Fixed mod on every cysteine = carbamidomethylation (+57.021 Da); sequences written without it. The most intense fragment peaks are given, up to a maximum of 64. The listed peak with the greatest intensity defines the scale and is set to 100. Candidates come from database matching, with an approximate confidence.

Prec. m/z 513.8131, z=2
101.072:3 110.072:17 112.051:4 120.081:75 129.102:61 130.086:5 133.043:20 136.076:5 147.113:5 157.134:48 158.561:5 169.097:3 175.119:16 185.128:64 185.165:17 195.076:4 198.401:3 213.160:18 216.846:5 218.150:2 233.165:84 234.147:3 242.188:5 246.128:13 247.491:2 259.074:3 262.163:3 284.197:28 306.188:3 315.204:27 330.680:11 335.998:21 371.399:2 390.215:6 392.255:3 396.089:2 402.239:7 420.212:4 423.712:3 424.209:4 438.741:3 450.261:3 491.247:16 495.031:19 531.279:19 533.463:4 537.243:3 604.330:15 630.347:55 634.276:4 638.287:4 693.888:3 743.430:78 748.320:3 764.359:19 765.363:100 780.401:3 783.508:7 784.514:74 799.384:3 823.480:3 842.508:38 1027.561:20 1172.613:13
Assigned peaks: y1 +K at 147.113 | y2 +A at 218.150 | y3 +P at 315.204 | y4 +S at 402.239 | y5 +E at 531.279 | y6 +V at 630.347 | y7 +I at 743.430 | y8 +V at 842.508 | b2 +AL at 185.128 | b3 +V at 284.197 | y1-H2O at 129.102 | y1-NH3 at 130.086 | a2 at 157.134
Ranked matches:
* ALVIVESPAK | very strong
Modified residues: none
Share of listed intensity explained: 39%
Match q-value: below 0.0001
Source protein: DNA topoisomerase 1 (topA, P06612)
Residues: 4-13

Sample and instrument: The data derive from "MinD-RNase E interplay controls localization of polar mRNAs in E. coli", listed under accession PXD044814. The material is from Escherichia coli. Recorded for this sample: strain: chi1488 (minicell-producing); material: minicells (cell poles); extract: anti-GFP pull-down of MS2-GFP-bound RNA, on-bead tryptic digest. The digesting enzyme was trypsin. The measurements were made on Q Exactive Plus. Charge deconvolution was applied to those fragments whose charge was readable.